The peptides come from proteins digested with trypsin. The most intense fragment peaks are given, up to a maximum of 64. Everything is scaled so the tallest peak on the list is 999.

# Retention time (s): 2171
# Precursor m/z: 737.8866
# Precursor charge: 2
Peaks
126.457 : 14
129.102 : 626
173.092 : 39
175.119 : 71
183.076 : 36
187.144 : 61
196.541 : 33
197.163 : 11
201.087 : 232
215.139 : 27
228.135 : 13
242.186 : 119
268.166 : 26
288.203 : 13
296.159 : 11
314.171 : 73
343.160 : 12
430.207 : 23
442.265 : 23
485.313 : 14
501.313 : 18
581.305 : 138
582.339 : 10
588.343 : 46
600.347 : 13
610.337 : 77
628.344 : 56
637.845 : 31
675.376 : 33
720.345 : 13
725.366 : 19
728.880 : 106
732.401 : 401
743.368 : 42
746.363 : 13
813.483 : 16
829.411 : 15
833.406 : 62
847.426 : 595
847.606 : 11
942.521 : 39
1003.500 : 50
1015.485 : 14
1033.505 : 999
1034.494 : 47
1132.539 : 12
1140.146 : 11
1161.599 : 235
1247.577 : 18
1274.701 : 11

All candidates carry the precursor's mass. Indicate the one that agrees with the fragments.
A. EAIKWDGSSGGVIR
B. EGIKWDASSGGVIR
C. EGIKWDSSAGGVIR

Answer: A
Matched b and y ions by option: 16 for A, 5 for B and 3 for C.

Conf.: confident, 99%
Peaks accounted for:
| m/z | ion |
|---|---|
| 1033.505 | y10+ |
| 847.426 | y9+ |
| 732.401 | y8+ |
| 1161.599 | y11+ |
| 201.087 | b2+ |
| 581.305 | y11++ |
| 242.186 | int. IK |
| 728.880 | parent-H2O++ |
| 610.337 | b5-H2O+ |
| 314.171 | b3+ |
| 175.119 | y1+ |
| 628.344 | b5+ |
| 588.343 | y6+ |
| 743.368 | b6+ |
| 173.092 | a2+ |
| 183.076 | b2-H2O+ |
| 675.376 | y7+ |
| 637.845 | y12++ |
| 442.265 | b4+ |
| 430.207 | int. KWD |
| 725.366 | b6-H2O+ |
| 501.313 | y5+ |
| 829.411 | y9-H2O+ |
| 1015.485 | y10-H2O+ |
| 288.203 | y2+ |
| 600.347 | a5+ |
| 296.159 | b3-H2O+ |